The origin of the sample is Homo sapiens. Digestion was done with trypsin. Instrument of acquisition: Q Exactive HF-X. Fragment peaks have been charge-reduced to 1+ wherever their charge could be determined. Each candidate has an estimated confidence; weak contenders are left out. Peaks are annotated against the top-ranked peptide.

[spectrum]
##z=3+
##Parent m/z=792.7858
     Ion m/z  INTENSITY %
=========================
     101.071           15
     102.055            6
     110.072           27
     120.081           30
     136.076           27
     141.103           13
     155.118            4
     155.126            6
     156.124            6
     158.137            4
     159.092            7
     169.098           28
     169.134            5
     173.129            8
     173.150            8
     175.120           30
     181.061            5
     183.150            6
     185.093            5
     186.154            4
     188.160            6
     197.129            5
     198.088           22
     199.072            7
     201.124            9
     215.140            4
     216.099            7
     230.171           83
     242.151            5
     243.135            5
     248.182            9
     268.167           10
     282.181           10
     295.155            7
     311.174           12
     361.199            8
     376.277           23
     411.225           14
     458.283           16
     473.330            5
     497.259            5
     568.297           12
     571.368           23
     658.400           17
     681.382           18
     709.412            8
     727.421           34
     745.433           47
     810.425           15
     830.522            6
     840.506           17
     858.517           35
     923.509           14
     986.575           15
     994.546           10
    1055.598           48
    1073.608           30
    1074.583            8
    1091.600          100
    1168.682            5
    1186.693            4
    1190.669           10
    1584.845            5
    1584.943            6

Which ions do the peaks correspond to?
| m/z | ion |
|---|---|
| 175.120 | y1 |
| 497.259 | y4 |
| 568.297 | y5 |
| 681.382 | y6 |
| 810.425 | y7 |
| 923.509 | y8 |
| 994.546 | y9 |
| 1091.600 | y10 |
| 1190.669 | y11 |
| 458.283 | b1 |
| 571.368 | b2 |
| 658.400 | b3 |
| 745.433 | b4 |
| 858.517 | b5 |
| 986.575 | b6 |
| 1073.608 | b7 |
| 1186.693 | b8 |
| 295.155 | y2-17 |
| 840.506 | b5-18 |
| 1055.598 | b7-18 |
| 1168.682 | b8-18 |
| 830.522 | a5 |
| 141.103 | internal-PA-28 |
| 169.098 | internal-PA |
| 169.134 | internal-VP-28 |
| 173.129 | internal-IS-28 |
| 197.129 | internal-VP |
| 198.088 | internal-QS-18 |
| 201.124 | internal-IS |
| 215.140 | internal-LE-28 |
| 216.099 | internal-QS |
| 242.151 | internal-IQ |
| 243.135 | internal-LE |
| 268.167 | internal-VPA |
| 282.181 | internal-PAL |
| 411.225 | internal-PALE |
| 101.071 | immonium Q |
| 102.055 | immonium E |
| 110.072 | immonium H |
| 230.171 | cleaved tag |

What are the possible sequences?
(+229.16)-K(+100.02)ISSIQSIVPALEIANAHR [strong]

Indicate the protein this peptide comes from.
60 kDa heat shock protein, mitochondrial (HSPD1, P10809), residues 250 to 268.